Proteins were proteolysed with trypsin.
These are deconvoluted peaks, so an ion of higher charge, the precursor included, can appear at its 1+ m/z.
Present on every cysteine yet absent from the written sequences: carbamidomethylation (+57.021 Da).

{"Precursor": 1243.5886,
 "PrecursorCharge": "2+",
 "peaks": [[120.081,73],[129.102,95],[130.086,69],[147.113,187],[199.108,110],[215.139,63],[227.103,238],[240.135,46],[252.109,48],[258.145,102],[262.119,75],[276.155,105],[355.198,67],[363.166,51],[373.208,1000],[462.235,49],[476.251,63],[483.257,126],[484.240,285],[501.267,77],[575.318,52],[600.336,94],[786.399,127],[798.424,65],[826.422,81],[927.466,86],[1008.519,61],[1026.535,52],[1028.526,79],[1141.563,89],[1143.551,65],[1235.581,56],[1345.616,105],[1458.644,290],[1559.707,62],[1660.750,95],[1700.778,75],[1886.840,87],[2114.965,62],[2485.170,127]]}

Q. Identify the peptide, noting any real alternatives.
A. ITFNVNHTVDSDDLEGEVQPEK - very high, 99%

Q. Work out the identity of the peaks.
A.
| m/z | ion |
|---|---|
| 373.208 | y(3) |
| 1458.644 | b(13) |
| 484.240 | y(4)-NH3 |
| 227.103 | internal PE |
| 147.113 | y(1) |
| 786.399 | y(7) |
| 483.257 | y(4)-H2O |
| 199.108 | internal PE-CO |
| 276.155 | y(2) |
| 1345.616 | y(12) |
| 258.145 | y(2)-H2O |
| 129.102 | y(1)-H2O |
| 1660.750 | y(15) |
| 600.336 | y(5) |
| 1141.563 | b(10) |
| 1886.840 | b(17) |
| 927.466 | b(8) |
| 826.422 | b(7) |
| 1028.526 | y(9) |
| 501.267 | y(4) |
| 1700.778 | b(15) |
| 262.119 | internal FN |
| 120.081 | immonium F |
| 130.086 | y(1)-NH3 |
| 355.198 | y(3)-H2O |
| 1143.551 | y(10) |
| 798.424 | a(7) |
| 215.139 | b(2) |
| 476.251 | b(4) |
| 1559.707 | y(14) |
| 1008.519 | b(9)-H2O |
| 1026.535 | b(9) |
| 575.318 | b(5) |
| 363.166 | internal TFN |
| 462.235 | internal TFNV |
| 252.109 | internal NH |